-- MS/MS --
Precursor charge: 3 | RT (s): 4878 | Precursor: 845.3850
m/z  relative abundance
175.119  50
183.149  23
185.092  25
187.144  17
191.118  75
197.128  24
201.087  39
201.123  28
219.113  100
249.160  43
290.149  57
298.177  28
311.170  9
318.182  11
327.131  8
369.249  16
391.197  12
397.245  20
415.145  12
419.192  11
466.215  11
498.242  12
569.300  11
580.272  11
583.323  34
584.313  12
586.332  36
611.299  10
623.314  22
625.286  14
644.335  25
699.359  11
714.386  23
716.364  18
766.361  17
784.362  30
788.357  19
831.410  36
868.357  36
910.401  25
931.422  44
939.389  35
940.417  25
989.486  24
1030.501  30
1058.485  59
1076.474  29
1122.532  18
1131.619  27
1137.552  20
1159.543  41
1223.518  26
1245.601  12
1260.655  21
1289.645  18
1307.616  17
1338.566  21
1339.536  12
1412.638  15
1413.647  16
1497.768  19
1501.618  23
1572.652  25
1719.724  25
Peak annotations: 175.119 = y1 +R, 625.286 = y5, 868.357 = y8 +GGE, 939.389 = y9 +A, 1076.474 = y10 +H, 1223.518 = y11 +F, 1338.566 = y12 +D, 1501.618 = y13 +Y, 1572.652 = y14 +A, 1719.724 = y15 +F, 1058.485 = y19++, 219.113 = b2 +AF, 290.149 = b3 +A, 419.192 = b4 +E, 716.364 = b7 +PSL, 498.242 = b5-H2O, 191.118 = a2, 391.197 = a4, 298.177 = internal PSL, 318.182 = internal VFA, 397.245 = internal PSLV
Proposed peptide: AFAEPSLVFAYDFHAGGETMMSR (confidence 0.99)
Modifications: none; Chemical formula: C114H164N28O34S2; Error: -2.9 ppm; Share of listed intensity explained: 42%; Bonds covered: 14 of 22; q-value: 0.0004; Protein: PAN2-PAN3 deadenylation complex subunit Pan3 (Pan3, Q640Q5); Taxon: Mus musculus

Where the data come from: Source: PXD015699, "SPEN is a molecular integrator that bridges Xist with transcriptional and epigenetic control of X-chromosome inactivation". Species of origin: Mus musculus. The sample: material: nuclear extract; extract: GFP-trap immunoprecipitate. Digested with trypsin. How were the spectra acquired? On Q Exactive HF-X, using HCD.